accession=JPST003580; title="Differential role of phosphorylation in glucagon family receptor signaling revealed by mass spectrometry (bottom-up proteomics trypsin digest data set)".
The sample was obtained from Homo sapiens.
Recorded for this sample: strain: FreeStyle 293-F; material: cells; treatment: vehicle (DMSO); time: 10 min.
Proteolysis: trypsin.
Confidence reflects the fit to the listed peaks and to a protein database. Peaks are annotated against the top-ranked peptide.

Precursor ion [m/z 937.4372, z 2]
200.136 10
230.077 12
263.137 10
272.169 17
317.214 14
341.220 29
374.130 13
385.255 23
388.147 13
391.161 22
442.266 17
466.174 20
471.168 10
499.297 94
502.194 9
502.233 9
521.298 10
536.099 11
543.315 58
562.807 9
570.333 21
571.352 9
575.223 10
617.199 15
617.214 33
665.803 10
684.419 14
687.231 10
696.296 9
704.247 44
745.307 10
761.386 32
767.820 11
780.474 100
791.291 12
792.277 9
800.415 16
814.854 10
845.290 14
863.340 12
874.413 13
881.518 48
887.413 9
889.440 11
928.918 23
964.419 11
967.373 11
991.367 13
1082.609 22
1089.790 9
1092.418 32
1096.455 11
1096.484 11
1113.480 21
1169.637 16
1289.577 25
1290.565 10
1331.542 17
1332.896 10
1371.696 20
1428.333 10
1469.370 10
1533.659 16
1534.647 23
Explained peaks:
200.136	a2
317.214	y3
341.220	b3
502.194	internal W[Dioxidation]PEG
543.315	y5
575.223	internal NNQW[Dioxidation]
761.386	y6
814.854	y14-H2O(2+)
889.440	y7
928.918	precursor-NH3(2+)
1096.455	b10-NH3
1113.480	b10
1289.577	y11
1331.542	b11
1533.659	y13
ID: NLIDEDGNNQW[Dioxidation]PEGLK [tentative, 40%]
Measured neutral mass: 1872.860 Da